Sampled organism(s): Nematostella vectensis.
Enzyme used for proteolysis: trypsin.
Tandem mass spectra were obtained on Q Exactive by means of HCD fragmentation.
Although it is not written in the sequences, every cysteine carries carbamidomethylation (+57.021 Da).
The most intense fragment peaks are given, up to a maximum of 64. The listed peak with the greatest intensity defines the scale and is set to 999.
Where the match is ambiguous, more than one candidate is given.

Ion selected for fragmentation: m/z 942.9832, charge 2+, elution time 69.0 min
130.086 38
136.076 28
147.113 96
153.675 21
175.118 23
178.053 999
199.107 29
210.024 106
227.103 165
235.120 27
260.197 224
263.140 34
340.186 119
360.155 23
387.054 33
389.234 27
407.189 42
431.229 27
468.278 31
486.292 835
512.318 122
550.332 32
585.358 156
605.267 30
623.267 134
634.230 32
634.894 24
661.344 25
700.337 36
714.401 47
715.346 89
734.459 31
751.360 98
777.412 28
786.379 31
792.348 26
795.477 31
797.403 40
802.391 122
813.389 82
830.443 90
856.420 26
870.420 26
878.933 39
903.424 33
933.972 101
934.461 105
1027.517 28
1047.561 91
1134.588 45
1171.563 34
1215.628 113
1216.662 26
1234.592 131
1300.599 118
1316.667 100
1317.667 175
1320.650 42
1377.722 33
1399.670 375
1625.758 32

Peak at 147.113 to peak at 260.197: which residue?
The gap equals 113.084 and corresponds to leucine or isoleucine (L/I), which has a residue mass of 113.084.

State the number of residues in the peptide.
16 residues.

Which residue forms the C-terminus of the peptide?
Residue: lysine (K).

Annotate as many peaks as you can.
y1-NH3 = 130.09, immonium Y = 136.08, y1 = 147.11, internal PE-CO = 199.11, internal PE = 227.10, y2 = 260.20, internal PEL = 340.19, y3 = 389.23, b3 = 407.19, y4-H2O = 468.28, y4 = 486.29, y5 = 585.36, b5-H2O = 605.27, b5 = 623.27, b12++ = 700.34, y6 = 714.40, b6 = 751.36, y14++ = 797.40, b14++ = 813.39, y15-NH3++ = 870.42, y15++ = 878.93, p-H2O++ = 933.97, p-NH3++ = 934.46, y9 = 1047.56, y10 = 1134.59, b10 = 1171.56, b11 = 1300.60, y12 = 1377.72, b12 = 1399.67, b14 = 1625.76

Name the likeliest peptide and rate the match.
KYDTDKSGYIEVPELK (prob. 99%)